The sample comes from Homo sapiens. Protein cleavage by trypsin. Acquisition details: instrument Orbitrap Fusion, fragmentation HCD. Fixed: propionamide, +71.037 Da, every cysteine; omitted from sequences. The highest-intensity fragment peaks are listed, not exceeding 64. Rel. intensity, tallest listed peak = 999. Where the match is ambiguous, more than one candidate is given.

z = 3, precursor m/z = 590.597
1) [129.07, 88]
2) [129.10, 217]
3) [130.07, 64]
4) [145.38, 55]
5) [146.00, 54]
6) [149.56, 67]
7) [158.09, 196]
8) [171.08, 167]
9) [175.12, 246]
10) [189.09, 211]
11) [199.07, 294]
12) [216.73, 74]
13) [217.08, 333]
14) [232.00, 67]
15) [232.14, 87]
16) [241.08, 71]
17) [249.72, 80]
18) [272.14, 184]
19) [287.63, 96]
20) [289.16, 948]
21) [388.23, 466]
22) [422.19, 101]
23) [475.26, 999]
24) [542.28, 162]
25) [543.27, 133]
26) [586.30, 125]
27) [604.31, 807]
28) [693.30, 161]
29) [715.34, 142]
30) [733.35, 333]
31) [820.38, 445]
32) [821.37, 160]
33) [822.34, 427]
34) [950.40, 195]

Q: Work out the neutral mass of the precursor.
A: The m/z less the proton mass (1.00728), all multiplied by 3, is 1768.769 Da.

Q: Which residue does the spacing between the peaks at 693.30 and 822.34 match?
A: Observed 129.04, residue mass 129.04, matched to glutamate (E).

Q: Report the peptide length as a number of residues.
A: 16 residues in total.

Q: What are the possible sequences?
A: KGWSM[+15.9949]SEQSEESVGGR
ID confidence: 0.99

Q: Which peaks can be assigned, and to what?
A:
175.12 → y1 +R
232.14 → y2 +G
289.16 → y3 +G
388.23 → y4 +V
475.26 → y5 +S
604.31 → y6 +E
733.35 → y7 +E
820.38 → y8 +S
693.30 → b6
822.34 → b7 +E
950.40 → b8 +Q
158.09 → y1-NH3
272.14 → y3-NH3
586.30 → y6-H2O
715.34 → y7-H2O
189.09 → internal SE-CO
199.07 → internal SE-H2O
217.08 → internal SE

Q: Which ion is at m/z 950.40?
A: The annotation at m/z 950.40 is b8, which stands for the first 8 residues (KGWSMSEQ), charge 1+.

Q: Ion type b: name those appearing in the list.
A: b6, b7 and b8.